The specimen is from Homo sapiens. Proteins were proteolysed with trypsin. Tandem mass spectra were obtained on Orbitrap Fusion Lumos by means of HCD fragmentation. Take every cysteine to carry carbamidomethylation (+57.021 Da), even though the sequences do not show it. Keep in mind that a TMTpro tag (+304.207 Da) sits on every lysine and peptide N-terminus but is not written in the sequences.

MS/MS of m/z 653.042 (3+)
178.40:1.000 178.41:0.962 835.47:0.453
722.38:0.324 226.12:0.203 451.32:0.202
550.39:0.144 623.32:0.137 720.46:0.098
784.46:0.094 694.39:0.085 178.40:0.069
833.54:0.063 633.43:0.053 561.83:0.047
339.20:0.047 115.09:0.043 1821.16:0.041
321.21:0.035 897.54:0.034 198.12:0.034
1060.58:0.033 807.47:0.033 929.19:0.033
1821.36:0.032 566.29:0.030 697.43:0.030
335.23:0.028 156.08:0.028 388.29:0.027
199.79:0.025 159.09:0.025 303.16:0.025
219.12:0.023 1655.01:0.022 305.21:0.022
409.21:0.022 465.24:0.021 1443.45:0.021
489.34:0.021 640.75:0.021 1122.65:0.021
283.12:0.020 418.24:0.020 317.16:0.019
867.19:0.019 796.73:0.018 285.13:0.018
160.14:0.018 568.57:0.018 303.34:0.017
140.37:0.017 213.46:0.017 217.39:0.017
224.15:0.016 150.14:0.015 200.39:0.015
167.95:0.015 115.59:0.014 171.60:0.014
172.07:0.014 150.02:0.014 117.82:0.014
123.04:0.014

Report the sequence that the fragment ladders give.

The precursor ion at m/z 653.042 carries charge 3+, so its neutral mass is 1956.104 Da.

The y ions, taken from the C-terminus, build up from water plus a proton (19.018):
y1 451.32: +432.30 = K(+304.21)
y2 550.39: +99.07 = V
y3 697.43: +147.04 = M(+15.99)
y4 784.46: +87.03 = S
y5 897.54: +113.08 = L/I
y7 1122.65: +225.11 = perhaps P + Q (order unknown)
What remains between the final y ion and the whole peptide (MH+)? 834.46 = a stretch of undetermined residues

Start at 1.007 (a proton) and follow the b series from the N-terminus:
b1 465.24: +464.23 = C(+57.02) with the terminal +304.21
b2 566.29: +101.05 = T
b3 623.32: +57.03 = G
b4 722.38: +99.06 = V
b5 835.47: +113.09 = L/I
b7 1060.58: +225.11 = perhaps P + Q (order unknown)

Partial sequence: CTGVL[gap 225.11]LSM[+15.9949]VK. L = Leu or Ile.

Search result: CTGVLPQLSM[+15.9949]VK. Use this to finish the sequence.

- PQ: calculated 225.111, observed 225.11
Whole peptide: calculated 1956.103 Da, measured 1956.104.

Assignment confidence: 0.99
Explained peaks: 835.47 [b(5)] | 722.38 [b(4)] | 451.32 [y(1)] | 550.39 [y(2)] | 623.32 [b(3)] | 720.46 [y(4)-64] | 784.46 [y(4)] | 694.39 [a(4)] | 833.54 [y(5)-64] | 633.43 [y(3)-64] | 561.83 [y(7)^2+] | 339.20 [internal-LPQ] | 897.54 [y(5)] | 1060.58 [b(7)] | 807.47 [a(5)] | 566.29 [b(2)] | 697.43 [y(3)] | 305.21 [cleaved tag] | 465.24 [b(1)] | 1122.65 [y(7)]